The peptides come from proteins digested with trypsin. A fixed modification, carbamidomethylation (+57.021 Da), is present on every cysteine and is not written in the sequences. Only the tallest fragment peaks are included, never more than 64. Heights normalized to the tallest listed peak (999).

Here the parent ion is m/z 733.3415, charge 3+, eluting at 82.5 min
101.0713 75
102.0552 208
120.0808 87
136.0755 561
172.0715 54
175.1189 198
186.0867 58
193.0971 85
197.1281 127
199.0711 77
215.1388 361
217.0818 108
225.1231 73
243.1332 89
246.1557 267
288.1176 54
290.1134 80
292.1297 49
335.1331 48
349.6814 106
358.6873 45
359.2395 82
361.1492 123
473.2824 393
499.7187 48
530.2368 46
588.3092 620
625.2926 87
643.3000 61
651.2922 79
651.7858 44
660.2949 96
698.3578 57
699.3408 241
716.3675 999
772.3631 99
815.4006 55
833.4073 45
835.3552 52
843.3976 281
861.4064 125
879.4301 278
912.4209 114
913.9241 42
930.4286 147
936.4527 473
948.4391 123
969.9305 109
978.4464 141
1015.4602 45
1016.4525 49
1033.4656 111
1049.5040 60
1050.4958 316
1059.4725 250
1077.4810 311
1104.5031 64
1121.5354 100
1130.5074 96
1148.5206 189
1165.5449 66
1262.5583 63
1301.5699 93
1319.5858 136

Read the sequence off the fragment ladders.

Precursor m/z 733.3415, charge 3+, neutral mass 2197.003 Da.

From a start of water plus a proton (19.018), the y ions read from the C-terminal end:
y1 175.1189: +156.1011 = R
y2 246.1557: +71.0368 = A
y3 359.2395: +113.0838 = L/I
y4 473.2824: +114.0429 = N
y5 588.3092: +115.0268 = D
y6 716.3675: +128.0583 = Q
y7 879.4301: +163.0626 = Y
y8 936.4527: +57.0226 = G
y9 1050.4958: +114.0431 = N
y10 1121.5354: +71.0396 = A
Mass difference, last y ion to MH+: 1076.47 = an unread stretch

Start at 1.007 (a proton) and follow the b series from the N-terminus:
b2 243.1332: +242.1259 = perhaps E + L/I, or K + N (order unknown)
b ion 643.3000: +400.1668 = an unread stretch
b ion 861.4064: +218.1064 = perhaps A + F (order unknown)
b ion 948.4391: +87.0327 = S
b ion 1077.4810: +129.0419 = E
b ion 1148.5206: +71.0396 = A
b ion 1262.5583: +114.0377 = N
b ion 1319.5858: +57.0275 = G

From these steps alone: {242.1259}{400.1668}{218.1064}SEANGYQDNLAR. Any L could be I.

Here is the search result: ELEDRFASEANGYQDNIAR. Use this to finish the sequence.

242.1259 Da is EL, whose residues add up to 242.127.
400.1668 Da is EDR, whose residues add up to 400.171.
218.1064 Da is FA, whose residues add up to 218.106.
Calculated mass 2197.004 Da; observed 2197.003 Da.

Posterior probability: 99%
Matched peaks:
101.0713  immonium Q
102.0552  a1
120.0808  immonium F
136.0755  immonium Y
172.0715  int. NG
175.1189  y1
186.0867  int. AN
199.0711  int. SE-H2O
215.1388  a2
217.0818  int. SE
225.1231  b2-H2O
243.1332  b2
246.1557  y2
288.1176  int. ASE
292.1297  int. YQ
335.1331  int. NGY
349.6814  y6-H2O^2+
358.6873  y6^2+
359.2395  y3
473.2824  y4
530.2368  b9-H2O^2+
588.3092  y5
625.2926  b5-H2O
643.3000  b5
651.2922  b12-H2O^2+
651.7858  b12-NH3^2+
660.2949  b12^2+
698.3578  y6-H2O
699.3408  y6-NH3
716.3675  y6
772.3631  b6-H2O
843.3976  b7-H2O
861.4064  b7
879.4301  y7
913.9241  y16^2+
930.4286  b8-H2O
936.4527  y8
948.4391  b8
969.9305  y17-NH3^2+
978.4464  y17^2+
1033.4656  y9-NH3
1050.4958  y9
1059.4725  b9-H2O
1077.4810  b9
1104.5031  y10-NH3
1121.5354  y10
1130.5074  b10-H2O
1148.5206  b10
1262.5583  b11
1301.5699  b12-H2O
1319.5858  b12